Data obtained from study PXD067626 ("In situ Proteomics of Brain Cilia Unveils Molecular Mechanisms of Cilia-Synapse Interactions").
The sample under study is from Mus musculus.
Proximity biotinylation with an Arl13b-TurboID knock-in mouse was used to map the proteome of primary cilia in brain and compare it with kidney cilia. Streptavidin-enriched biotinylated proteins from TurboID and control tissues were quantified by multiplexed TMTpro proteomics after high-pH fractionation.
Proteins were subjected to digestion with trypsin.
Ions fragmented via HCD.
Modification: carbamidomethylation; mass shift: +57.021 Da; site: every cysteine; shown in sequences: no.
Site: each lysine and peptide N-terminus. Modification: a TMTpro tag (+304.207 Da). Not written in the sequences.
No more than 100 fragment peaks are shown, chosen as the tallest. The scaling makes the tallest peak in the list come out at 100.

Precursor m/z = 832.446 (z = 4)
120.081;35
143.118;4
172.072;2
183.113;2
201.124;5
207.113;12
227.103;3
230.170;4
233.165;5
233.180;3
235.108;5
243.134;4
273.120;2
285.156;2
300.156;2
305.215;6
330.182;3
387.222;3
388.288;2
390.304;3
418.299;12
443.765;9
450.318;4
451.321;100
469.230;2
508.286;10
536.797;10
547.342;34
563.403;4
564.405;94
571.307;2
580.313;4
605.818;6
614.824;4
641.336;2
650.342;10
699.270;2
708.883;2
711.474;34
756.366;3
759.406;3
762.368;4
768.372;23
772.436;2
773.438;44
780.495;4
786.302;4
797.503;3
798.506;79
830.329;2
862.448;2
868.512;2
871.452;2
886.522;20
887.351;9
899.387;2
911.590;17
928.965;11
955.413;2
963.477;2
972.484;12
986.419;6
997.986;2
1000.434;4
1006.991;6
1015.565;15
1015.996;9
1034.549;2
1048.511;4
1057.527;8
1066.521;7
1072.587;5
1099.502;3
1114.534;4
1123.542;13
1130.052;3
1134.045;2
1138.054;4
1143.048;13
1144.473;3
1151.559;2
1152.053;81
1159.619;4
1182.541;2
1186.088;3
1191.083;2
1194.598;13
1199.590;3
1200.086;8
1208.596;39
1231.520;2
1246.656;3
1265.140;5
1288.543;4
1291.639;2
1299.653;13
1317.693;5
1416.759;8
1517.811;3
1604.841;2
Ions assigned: 451.321 [y1 +K]; 564.405 [y2 +I]; 711.474 [y3 +F]; 798.506 [y4 +S]; 911.590 [y5 +I]; 418.299 [b1 +I]; 547.342 [b2 +E]; 773.438 [b4 +PE]; 886.522 [b5 +L]; 1015.565 [b6 +E]; 1072.587 [b7 +G]; 1159.619 [b8 +S]; 1246.656 [b9 +S]; 1317.693 [b10 +A]; 1416.759 [b11 +V]; 1517.811 [b12 +T]; 1604.841 [b13 +S]; 871.452 [b14 2+ +H]; 928.965 [b15 2+ +D]; 972.484 [b16 2+ +S]; 1015.996 [b17 2+ +S]; 1066.521 [b18 2+ +T]; 1123.542 [b19 2+ +N]; 1152.053 [b20 2+ +G]; 1208.596 [b21 2+ +L]; 1265.140 [b22 2+ +I]; 780.495 [y4-H2O]; 868.512 [b5-H2O]; 862.448 [b14-H2O 2+]; 963.477 [b16-H2O 2+]; 1006.991 [b17-H2O 2+]; 1114.534 [b19-H2O 2+]; 1143.048 [b20-H2O 2+]; 1199.590 [b21-H2O 2+]; 1200.086 [b21-NH3 2+]; 390.304 [a1]; 172.072 [int NG]; 183.113 [int VT-H2O]; 201.124 [int VT]; 207.113 [int SF-CO]; 227.103 [int EP]; 235.108 [int SF]; 243.134 [int EL]; 273.120 [int TNG]; 285.156 [int NGL]; 300.156 [int LEG]; 469.230 [int EPEL]; 120.081 [immonium F]; 305.215 [cleaved tag]
Suggested sequence: IEPELEGSSAVTSHDSSTNGLISFIK - 0.99
Modifications: only the fixed ones | Formula: C133[13C]14H238N32[15N]4O50 | Calculated mass: 3325.7539 Da | Matched intensity: 77% | Bond coverage: 24 of 25 | Source protein: Glucose-6-phosphate isomerase (Gpi, P06745)